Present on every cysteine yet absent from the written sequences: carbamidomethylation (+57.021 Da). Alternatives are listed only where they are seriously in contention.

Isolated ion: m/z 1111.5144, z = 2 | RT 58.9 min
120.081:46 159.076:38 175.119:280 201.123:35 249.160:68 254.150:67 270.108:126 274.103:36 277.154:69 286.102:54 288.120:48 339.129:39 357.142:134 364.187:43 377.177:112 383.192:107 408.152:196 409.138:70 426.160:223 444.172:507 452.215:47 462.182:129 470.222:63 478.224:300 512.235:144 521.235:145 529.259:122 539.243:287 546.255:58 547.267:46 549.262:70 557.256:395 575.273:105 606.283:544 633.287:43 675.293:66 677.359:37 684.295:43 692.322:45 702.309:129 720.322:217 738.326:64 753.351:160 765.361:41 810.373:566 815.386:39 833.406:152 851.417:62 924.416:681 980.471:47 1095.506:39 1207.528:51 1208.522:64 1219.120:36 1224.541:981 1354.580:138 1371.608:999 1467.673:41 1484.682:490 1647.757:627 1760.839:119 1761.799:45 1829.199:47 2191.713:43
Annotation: 175.119 (y1) | 377.177 (y3) | 478.224 (y4) | 549.262 (y5) | 606.283 (y6) | 753.351 (y7) | 810.373 (y8) | 924.416 (y9) | 1224.541 (y11) | 1371.608 (y12) | 1484.682 (y13) | 1647.757 (y14) | 1760.839 (y15) | 462.182 (b5) | 738.326 (b7) | 851.417 (b8) | 1354.580 (y12-17) | 1467.673 (y13-17) | 286.102 (b3-18) | 444.172 (b5-18) | 557.256 (b6-18) | 720.322 (b7-18) | 833.406 (b8-18) | 980.471 (b9-18) | 1095.506 (b10-17) | 159.076 (int. GT) | 249.160 (int. IY-28) | 270.108 (int. EGT-18) | 274.103 (int. SEG) | 277.154 (int. IY) | 288.120 (int. EGT) | 120.081 (imm F)
Best match: SSEGTIYLFNWNGFGATSDR, probability 99%
Modifications: none; Calculated monoisotopic mass: 2221.0076 Da; Error: +3.0 ppm; Intensity explained: 76%; Protein: WD repeat-containing protein 55 (WDR55, Q9H6Y2)

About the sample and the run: Derived from Homo sapiens. Fragmentation = HCD.